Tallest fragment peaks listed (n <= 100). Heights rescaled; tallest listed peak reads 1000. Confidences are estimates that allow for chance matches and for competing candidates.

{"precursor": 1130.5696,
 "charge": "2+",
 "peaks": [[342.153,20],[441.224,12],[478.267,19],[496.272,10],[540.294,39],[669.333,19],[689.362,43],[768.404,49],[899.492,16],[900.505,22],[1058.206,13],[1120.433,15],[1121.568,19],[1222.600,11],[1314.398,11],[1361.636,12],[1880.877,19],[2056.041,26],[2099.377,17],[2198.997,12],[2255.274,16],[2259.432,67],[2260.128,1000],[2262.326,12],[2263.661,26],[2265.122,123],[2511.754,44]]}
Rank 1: GFHVVEVTYDDVPIPNSPFK (90%)
Chemical formula: C106H154N24O31
Monoisotopic mass: 2259.1212 Da
Error: +1.5 ppm
Cleavages seen: 9 of 19
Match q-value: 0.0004
Protein match: Filamin-B (Flnb, Q80X90)
Position in protein: 1300-1319
Protein's organism: Mus musculus
Observed mass: 2259.125 Da
Stretches of unproven order: G1-F2, T8-V12, P13-I14, P15-N16, S17-K20
Peak labels: 478.267 is y4, 689.362 is y6, 899.492 is y8, 2056.041 is y18, 342.153 is b3, 441.224 is b4, 540.294 is b5, 669.333 is b6, 768.404 is b7, 1361.636 is b12, 1121.568 is parent-H2O^2, 2260.128 is parent

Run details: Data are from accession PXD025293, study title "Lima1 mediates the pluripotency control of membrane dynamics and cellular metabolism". This sample is of Mus musculus origin. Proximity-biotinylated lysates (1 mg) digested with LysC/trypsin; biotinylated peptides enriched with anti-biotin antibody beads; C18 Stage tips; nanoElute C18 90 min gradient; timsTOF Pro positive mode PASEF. The sample: treatment: proximity-dependent biotinylation of Lima1 interactors; extract: anti-biotin antibody enrichment of biotinylated peptides. The peptides result from digestion with trypsin. The peptides were measured on timsTOF Pro. Where isotope peaks gave a fragment's charge, it was converted to its singly charged m/z.